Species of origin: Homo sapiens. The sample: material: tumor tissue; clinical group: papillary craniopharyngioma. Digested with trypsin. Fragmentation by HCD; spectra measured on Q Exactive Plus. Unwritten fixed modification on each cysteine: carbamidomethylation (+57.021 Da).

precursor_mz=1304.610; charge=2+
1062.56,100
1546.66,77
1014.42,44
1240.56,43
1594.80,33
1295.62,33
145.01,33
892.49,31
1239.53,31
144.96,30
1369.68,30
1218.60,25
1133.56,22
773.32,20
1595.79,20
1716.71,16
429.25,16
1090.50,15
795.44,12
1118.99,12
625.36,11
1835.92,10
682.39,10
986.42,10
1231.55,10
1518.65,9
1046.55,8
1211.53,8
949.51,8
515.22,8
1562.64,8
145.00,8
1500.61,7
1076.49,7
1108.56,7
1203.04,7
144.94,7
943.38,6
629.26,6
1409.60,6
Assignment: GDRGENGSP[Oxidation]GAPGAP[Oxidation]GHP[Oxidation]GPP[Oxidation]GPVGPAGK (confidence 75%)
Precursor neutral mass: 2607.205 Da
Assignments:
| m/z | ion |
|---|---|
| 429.25 | y5 |
| 625.36 | y7 |
| 682.39 | y8 |
| 795.44 | y9 |
| 892.49 | y10 |
| 949.51 | y11 |
| 1062.56 | y12 |
| 1369.68 | y15 |
| 1594.80 | y18 |
| 1835.92 | y21 |
| 1218.60 | y27^2 |
| 515.22 | b5 |
| 629.26 | b6 |
| 773.32 | b8 |
| 943.38 | b10 |
| 1014.42 | b11 |
| 1239.53 | b14 |
| 1409.60 | b16 |
| 1546.66 | b17 |
| 1716.71 | b19 |
| 1090.50 | b24^2 |
| 1118.99 | b25^2 |
| 1203.04 | b27^2 |
| 1231.55 | b28^2 |
| 1211.53 | a14 |
| 1295.62 | prec-H2O^2 |